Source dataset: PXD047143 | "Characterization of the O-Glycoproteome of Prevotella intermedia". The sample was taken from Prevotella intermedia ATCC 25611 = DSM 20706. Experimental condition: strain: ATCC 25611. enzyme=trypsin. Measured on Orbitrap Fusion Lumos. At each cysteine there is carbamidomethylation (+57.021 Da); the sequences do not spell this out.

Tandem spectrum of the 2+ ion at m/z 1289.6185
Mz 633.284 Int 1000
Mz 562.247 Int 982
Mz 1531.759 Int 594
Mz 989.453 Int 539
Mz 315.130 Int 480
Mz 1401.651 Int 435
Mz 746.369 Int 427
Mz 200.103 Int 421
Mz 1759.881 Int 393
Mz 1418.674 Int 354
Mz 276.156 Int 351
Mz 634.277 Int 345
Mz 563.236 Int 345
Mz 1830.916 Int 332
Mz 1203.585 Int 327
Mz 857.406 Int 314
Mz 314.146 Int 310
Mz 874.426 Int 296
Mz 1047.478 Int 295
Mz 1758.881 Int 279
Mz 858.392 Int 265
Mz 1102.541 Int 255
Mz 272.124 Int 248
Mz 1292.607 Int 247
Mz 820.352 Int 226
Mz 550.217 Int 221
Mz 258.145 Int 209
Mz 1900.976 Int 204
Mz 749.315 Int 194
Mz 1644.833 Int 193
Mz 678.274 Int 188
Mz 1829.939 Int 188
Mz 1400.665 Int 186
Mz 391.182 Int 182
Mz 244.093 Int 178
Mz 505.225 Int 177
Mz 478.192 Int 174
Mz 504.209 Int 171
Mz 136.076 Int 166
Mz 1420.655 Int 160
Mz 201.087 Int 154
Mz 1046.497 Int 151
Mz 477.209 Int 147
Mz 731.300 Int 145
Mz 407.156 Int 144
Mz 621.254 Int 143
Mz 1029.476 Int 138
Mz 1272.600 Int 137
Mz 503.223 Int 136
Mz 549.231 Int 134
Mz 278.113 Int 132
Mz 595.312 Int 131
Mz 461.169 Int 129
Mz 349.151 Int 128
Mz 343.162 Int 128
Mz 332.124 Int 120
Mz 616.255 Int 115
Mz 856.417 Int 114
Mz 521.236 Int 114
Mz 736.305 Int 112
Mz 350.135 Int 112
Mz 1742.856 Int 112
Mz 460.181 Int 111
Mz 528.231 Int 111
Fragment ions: immonium Y (136.076) | b2 (200.103) | int. AE (201.087) | int. QN[Deamidated] (244.093) | y2-H2O (258.145) | int. AEA (272.124) | y2 (276.156) | b3 (315.130) | int. AEAA (343.162) | int. N[Deamidated]YA (350.135) | y3 (391.182) | int. QN[Deamidated]Y (407.156) | b4-H2O (460.181) | b4-NH3 (461.169) | b4 (478.192) | y4 (505.225) | a5 (521.236) | b5 (549.231) | y5 (562.247) | y6-NH3 (616.255) | y6 (633.284) | b6 (678.274) | b7-H2O (731.300) | y7 (746.369) | b7 (749.315) | b8 (820.352) | y8-H2O (856.417) | y8-NH3 (857.406) | y8 (874.426) | y9 (989.453) | b10 (1047.478) | y10 (1102.541) | y11 (1203.585) | y12-H2O (1272.600) | y13-H2O (1400.665) | y13-NH3 (1401.651) | y13 (1418.674) | y14 (1531.759) | y15 (1644.833) | y16 (1758.881) | y16 iso1 (1759.881) | y17 (1829.939) | y18 (1900.976)
Proposed sequence: AQN[Deamidated]YAEAANLLQSTLDQLAGNDEK - moderate, 70%; AQ[Deamidated]NYAEAANLLQSTLDQLAGNDEK - very weak, 25%